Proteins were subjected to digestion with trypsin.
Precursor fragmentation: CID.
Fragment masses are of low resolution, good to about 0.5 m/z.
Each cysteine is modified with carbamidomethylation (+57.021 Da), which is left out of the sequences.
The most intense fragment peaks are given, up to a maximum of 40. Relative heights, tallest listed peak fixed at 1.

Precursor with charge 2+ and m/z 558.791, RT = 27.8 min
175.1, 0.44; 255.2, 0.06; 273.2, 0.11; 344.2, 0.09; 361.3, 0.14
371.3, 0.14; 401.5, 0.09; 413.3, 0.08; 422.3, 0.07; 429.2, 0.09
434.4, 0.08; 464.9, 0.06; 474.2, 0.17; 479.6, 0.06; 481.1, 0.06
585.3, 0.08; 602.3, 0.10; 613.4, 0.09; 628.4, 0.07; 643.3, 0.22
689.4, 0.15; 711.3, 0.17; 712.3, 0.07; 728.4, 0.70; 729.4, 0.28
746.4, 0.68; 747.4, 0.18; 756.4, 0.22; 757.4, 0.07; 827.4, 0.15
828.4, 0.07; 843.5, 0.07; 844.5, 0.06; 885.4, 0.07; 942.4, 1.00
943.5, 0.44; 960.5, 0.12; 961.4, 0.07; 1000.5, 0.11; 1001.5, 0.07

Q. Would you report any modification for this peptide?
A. No reportable modification.

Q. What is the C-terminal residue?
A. Arginine (R)

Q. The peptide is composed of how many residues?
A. Peptide length = 10 residues.

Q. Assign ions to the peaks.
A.
175.1,y1
361.3,y3
474.2,y4
602.3,y5
689.4,y6
746.4,y7
371.3,b3
643.3,b6
756.4,b7
827.4,b8
942.4,b9
273.2,y2-17
344.2,y3-17
585.3,y5-17
885.4,y8-17
1000.5,y9-17
728.4,a7 or y7-18
747.4,y7 M+1
757.4,b7 M+1
828.4,b8 M+1
943.5,b9 M+1
1001.5,y9-17 M+1

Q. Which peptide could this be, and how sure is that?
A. VDRGSQIADR
Confidence: 0.99